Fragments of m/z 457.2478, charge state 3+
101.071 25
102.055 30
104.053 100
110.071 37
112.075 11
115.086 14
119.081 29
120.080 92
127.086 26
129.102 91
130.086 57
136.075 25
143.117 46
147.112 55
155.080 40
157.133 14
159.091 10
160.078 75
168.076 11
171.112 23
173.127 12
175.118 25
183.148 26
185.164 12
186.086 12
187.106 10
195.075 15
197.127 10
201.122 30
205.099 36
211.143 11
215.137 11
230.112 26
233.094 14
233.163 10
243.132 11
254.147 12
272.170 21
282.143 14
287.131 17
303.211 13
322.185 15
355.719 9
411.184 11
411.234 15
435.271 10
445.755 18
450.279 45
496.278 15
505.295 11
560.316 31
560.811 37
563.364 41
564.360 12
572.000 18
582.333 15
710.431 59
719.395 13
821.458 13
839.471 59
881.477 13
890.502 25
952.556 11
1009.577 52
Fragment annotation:
y1 +K	147.112
y2 +R	303.211
y3 +F	450.279
y4 +L	563.364
y5 +F	710.431
y5(2+)	355.719
y6 +E	839.471
y7 +I	952.556
y8 +G	1009.577
y8(2+)	505.295
b2 +MT	233.094
y1-H2O	129.102
y1-NH3	130.086
y6-H2O	821.458
y6-H2O(2+)	411.234
y9-H2O(2+)	560.316
y9-NH3(2+)	560.811
a2	205.099
internal GI-CO	143.117
internal GI	171.112
internal QG	186.086
internal IE-CO	215.137
internal TQ	230.112
internal IE	243.132
internal TQG	287.131
Imm-Q	101.071
Imm-E	102.055
Imm-M	104.053
Imm-F	120.080
Peptide: MTQGIEFLFRK (prob. 99%)
Molecular formula: C63H100N16O16S
Mass error: -0.6 ppm
Intensity explained: 61%
Stretches of unproven order: M1-T2

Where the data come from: The proteins were cleaved with trypsin. MS2 spectra: HCD, acquired on Q Exactive Plus.